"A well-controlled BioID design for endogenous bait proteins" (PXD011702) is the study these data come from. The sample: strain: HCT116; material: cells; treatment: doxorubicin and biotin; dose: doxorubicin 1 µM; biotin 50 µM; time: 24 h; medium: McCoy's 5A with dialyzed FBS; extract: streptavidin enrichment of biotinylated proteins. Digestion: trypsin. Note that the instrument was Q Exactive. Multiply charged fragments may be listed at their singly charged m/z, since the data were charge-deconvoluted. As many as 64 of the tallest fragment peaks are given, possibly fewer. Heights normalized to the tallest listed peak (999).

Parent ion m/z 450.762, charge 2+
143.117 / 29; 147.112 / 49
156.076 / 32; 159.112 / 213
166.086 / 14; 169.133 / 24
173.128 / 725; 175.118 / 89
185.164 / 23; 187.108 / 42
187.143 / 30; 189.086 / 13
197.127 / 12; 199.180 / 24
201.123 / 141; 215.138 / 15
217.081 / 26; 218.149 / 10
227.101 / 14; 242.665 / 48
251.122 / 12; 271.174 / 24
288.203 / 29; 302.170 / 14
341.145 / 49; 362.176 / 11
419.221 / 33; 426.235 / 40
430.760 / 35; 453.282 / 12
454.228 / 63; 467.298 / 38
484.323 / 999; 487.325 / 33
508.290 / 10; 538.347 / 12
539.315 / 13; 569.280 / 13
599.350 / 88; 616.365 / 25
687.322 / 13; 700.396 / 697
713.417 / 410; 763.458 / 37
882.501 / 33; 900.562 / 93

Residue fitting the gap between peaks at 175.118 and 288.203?
Delta = 113.085; match: leucine or isoleucine (L/I) (residue mass 113.084).

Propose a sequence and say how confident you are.
SITDPVLR [confident]

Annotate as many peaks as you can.
int. PV-CO 169.133; a2 173.128; y1 175.118; int. IT-CO 187.143; int. TD-CO 189.086; int. PV 197.127; b2 201.123; int. IT 215.138; int. TD 217.081; y4^2 242.665; y2-NH3 271.174; y2 288.203; b3 302.170; y4-NH3 467.298; y4 484.323; y5 599.350; y6 700.396